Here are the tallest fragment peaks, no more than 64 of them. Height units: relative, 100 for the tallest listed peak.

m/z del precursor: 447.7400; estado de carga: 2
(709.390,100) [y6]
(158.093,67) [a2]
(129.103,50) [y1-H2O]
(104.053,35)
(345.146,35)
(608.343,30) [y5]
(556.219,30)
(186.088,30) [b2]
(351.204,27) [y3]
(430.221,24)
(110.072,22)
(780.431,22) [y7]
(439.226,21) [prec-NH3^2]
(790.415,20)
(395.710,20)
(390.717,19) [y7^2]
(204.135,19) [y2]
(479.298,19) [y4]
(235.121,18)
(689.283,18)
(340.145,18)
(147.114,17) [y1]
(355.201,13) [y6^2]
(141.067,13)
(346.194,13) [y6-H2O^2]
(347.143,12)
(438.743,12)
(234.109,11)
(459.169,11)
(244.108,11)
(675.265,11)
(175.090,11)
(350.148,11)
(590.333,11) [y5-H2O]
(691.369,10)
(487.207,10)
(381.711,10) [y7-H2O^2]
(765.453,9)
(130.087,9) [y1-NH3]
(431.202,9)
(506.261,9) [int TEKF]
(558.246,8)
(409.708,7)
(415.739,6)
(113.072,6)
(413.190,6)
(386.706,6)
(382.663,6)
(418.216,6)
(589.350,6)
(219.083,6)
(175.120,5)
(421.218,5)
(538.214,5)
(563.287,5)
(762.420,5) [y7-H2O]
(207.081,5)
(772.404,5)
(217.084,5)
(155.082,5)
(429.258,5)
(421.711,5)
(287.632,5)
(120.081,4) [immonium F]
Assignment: NATEKFGK
Reliability: confident
Elemental formula: C39H63N11O13
Monoisotopic mass: 893.4607 Da
Error: +5.3 ppm
Protein match: Probable transcription termination protein NusA (nusA, Q6LXI5)
Location: 56-63
Precursor neutral mass: 893.465 Da
Probable second peptide in the scan: MAHPHDMG (2+, m/z 448.18): y2 207.081, b3 340.145, y4 459.169, y5 556.219, b6 689.283

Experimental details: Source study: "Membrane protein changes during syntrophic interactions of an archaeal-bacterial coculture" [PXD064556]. Species in the dataset: Nitratidesulfovibrio vulgaris str. Hildenborough and Methanococcus maripaludis S2. Conditions of this sample: material: whole cells; medium: CCMA medium, anaerobic, 37 °C; time: stationary phase. Digested with trypsin. MS/MS on Orbitrap Exploris 480, fragmentation by HCD.